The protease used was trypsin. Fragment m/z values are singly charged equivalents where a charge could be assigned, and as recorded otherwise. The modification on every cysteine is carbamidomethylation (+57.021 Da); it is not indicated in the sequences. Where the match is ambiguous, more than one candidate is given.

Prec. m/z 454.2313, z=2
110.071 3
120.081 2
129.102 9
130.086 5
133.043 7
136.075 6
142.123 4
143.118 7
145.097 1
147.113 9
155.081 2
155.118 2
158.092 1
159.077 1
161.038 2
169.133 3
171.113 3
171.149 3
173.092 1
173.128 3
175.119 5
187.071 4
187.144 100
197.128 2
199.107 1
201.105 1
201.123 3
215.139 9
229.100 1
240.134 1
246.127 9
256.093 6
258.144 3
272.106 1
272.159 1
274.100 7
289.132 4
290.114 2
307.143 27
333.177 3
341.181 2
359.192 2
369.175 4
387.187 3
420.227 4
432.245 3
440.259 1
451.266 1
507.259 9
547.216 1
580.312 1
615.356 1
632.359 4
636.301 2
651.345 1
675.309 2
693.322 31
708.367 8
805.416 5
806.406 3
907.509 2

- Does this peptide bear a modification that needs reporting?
  No modification to report.

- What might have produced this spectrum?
  TLGESLCK [99%]

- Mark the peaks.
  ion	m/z
y1-H2O	129.102
y1-NH3	130.086
imm C(cam)	133.043
int(LG-CO)	143.118
y1	147.113
int(GE-CO)	159.077
int(LG)	171.113
int(SL-CO)	173.128
int(GE)	187.071
a2	187.144
b2-H2O	197.128
int(SL)	201.123
b2	215.139
b3	272.159
y2-H2O	289.132
y2-NH3	290.114
y2	307.143
int(LGES)	387.187
y3	420.227
y4	507.259
y5	636.301
y6-H2O	675.309
y6	693.322
y7	806.406

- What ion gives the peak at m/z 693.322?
  The ion at m/z 693.322 is y6, corresponding to the last 6 residues (GESLCK), charge 1+.